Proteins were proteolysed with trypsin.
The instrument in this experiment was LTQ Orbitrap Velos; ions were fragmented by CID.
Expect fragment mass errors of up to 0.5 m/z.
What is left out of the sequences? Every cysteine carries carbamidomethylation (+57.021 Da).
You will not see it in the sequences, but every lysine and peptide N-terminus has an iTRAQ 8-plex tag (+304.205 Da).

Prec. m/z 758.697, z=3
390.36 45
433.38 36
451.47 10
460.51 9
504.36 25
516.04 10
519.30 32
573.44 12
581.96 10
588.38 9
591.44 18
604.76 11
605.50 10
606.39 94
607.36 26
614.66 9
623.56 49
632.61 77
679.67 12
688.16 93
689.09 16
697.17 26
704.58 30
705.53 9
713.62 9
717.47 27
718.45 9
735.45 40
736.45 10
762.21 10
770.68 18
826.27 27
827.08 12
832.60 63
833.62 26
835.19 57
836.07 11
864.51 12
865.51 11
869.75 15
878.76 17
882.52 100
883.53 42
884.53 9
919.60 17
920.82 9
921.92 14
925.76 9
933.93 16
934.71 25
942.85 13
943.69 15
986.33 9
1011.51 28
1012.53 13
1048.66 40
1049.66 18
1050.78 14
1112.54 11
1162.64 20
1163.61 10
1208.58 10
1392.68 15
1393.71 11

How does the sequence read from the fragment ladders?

The precursor ion at m/z 758.697 carries charge 3+, so its neutral mass is 2273.069 Da.

y ions read from the C-terminal end; the starting point is water plus a proton (19.018):
y? 390.36: +371.34 = residues left unassigned
y? 519.30: +128.94 = E
y? 606.39: +87.09 = S
y? 735.45: +129.06 = E
y? 882.52: +147.07 = F
y? 1011.51: +128.99 = E
y? 1112.54: +101.03 = T
From the end of the y ladder to the whole peptide (MH+): 1161.54 = residues left unassigned

b fragments, read from the N-terminus, starting with one proton (1.007):
b1 433.38: +432.37 = Q with the terminal +304.21
b2 504.36: +70.98 = A
b3 591.44: +87.08 = S
b4 704.58: +113.14 = L/I
b5 832.60: +128.02 = Q
b6 919.60: +87.00 = S
b7 1048.66: +129.06 = E
b8 1162.64: +113.98 = N

These steps get as far as QASLQSENTEFESE[gap 371.34], leaving the gaps open. L stands for leucine or isoleucine, which have the same mass.

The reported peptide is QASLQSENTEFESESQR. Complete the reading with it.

The gap of 371.34 is SQR, calculated 371.192.
The peptide's calculated mass is 2273.071 Da.

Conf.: confident, 99%
Explained peaks: y3 (390.36) | y4 (519.30) | y5 (606.39) | y6 (735.45) | y7 (882.52) | y8 (1011.51) | y9 (1112.54) | b1 (433.38) | b2 (504.36) | b3 (591.44) | b4 (704.58) | b5 (832.60) | b6 (919.60) | b7 (1048.66) | b8 (1162.64) | b8++ (581.96) | b9++ (632.61) | b10++ (697.17) | b11++ (770.68) | b12++ (835.19) | b13++ (878.76) | y5-H2O (588.38) | y7-H2O (864.51) | y10-H2O (1208.58) | b9-H2O++ (623.56) | b10-H2O++ (688.16) | b13-H2O++ (869.75) | y5 13C (607.36) | b4 13C (705.53) | y6 13C (736.45) | b5 13C (833.62) | y7 13C (883.53) | y8 13C (1012.53) | b7 13C (1049.66) | b8 13C (1163.61)